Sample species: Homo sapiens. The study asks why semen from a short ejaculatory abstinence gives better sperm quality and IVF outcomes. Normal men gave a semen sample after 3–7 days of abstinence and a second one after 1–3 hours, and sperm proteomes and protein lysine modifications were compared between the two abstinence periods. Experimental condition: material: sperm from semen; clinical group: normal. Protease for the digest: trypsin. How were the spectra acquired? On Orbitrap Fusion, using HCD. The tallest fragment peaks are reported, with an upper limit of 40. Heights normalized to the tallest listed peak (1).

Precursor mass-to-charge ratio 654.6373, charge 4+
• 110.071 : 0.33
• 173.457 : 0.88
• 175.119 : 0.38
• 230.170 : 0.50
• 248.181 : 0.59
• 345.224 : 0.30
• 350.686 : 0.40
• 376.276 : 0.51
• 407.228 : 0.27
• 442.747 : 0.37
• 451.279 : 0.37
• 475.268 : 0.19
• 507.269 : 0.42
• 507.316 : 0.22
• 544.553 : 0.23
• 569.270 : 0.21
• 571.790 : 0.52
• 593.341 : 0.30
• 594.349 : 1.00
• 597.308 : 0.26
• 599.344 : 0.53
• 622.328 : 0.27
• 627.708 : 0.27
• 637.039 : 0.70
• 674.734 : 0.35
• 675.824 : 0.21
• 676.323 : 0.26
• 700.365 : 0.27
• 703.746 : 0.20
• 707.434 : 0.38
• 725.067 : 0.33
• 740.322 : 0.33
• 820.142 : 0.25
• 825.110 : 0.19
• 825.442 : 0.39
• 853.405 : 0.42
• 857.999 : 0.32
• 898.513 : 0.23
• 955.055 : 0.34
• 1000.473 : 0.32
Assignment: (tmt)-K(tmt)AQDK(tmt)AESYSLISMK(tmt) [90%]
Modified residues: a TMT 6/10/11-plex tag on the N-terminus, a TMT 6/10/11-plex tag on K1, a TMT 6/10/11-plex tag on K5 and a TMT 6/10/11-plex tag on K15 | Monoisotopic mass: 2614.5175 Da | Protein match: A-kinase anchor protein 3 (AKAP3, O75969) | Taxon: Homo sapiens | Measured neutral mass: 2614.520 Da
Ions assigned:
• 110.071 : 0.33 = ?
• 173.457 : 0.88 = ?
• 175.119 : 0.38 = ?
• 230.170 : 0.50 = intact tag
• 248.181 : 0.59 = ?
• 345.224 : 0.30 = ?
• 350.686 : 0.40 = ?
• 376.276 : 0.51 = y1
• 407.228 : 0.27 = ?
• 442.747 : 0.37 = ?
• 451.279 : 0.37 = b4 2+
• 475.268 : 0.19 = ?
• 507.269 : 0.42 = ?
• 507.316 : 0.22 = y2
• 544.553 : 0.23 = ?
• 569.270 : 0.21 = ?
• 571.790 : 0.52 = ?
• 593.341 : 0.30 = ?
• 594.349 : 1.00 = y3
• 597.308 : 0.26 = ?
• 599.344 : 0.53 = b10 3+
• 622.328 : 0.27 = ?
• 627.708 : 0.27 = ?
• 637.039 : 0.70 = b11 3+
• 674.734 : 0.35 = b12 3+
• 675.824 : 0.21 = ?
• 676.323 : 0.26 = ?
• 700.365 : 0.27 = ?
• 703.746 : 0.20 = b13 3+
• 707.434 : 0.38 = y4
• 725.067 : 0.33 = ?
• 740.322 : 0.33 = ?
• 820.142 : 0.25 = ?
• 825.110 : 0.19 = ?
• 825.442 : 0.39 = ?
• 853.405 : 0.42 = ?
• 857.999 : 0.32 = y11 2+
• 898.513 : 0.23 = b10 2+
• 955.055 : 0.34 = b11 2+
• 1000.473 : 0.32 = ?